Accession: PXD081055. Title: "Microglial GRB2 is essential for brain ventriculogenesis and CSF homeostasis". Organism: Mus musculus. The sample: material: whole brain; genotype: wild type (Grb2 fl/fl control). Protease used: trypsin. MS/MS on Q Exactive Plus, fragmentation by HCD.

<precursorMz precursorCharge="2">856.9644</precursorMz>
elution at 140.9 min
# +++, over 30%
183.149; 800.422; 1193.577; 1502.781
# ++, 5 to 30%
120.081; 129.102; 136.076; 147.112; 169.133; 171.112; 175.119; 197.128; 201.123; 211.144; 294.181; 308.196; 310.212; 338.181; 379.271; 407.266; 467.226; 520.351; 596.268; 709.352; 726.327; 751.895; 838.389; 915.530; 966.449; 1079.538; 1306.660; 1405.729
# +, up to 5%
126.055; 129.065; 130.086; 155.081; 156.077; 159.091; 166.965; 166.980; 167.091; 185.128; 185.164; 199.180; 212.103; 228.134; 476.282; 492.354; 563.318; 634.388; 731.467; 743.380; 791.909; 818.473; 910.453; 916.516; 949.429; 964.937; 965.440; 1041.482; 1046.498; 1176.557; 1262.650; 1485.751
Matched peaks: [(800.42, "y13²⁺"), (1502.78, "y12"), (1193.58, "y9"), (183.15, "a2"), (1306.66, "y10"), (211.14, "b2"), (966.45, "y7"), (407.27, "b4"), (136.08, "Y immonium"), (338.18, "y2"), (1079.54, "y8"), (169.13, "int. PV-CO"), (175.12, "y1"), (294.18, "int. PPV"), (197.13, "int. PV"), (308.20, "b3"), (709.35, "y5"), (838.39, "y6"), (1405.73, "y11"), (751.90, "y12²⁺"), (467.23, "y3"), (596.27, "y4"), (520.35, "b5"), (379.27, "a4"), (310.21, "int. PVL"), (228.13, "int. LN"), (1176.56, "y9-NH3"), (791.91, "y13-NH3²⁺"), (1485.75, "y12-NH3"), (743.38, "y12-NH3²⁺"), (492.35, "a5"), (949.43, "y7-NH3"), (634.39, "b6")]
Candidate: LPPVLNLQELEEYR [high, 99%]
PTMs: none | Source protein: Syndetin (Vps50, Q8CI71) | Protein's organism: Mus musculus | Precursor neutral mass: 1711.914 Da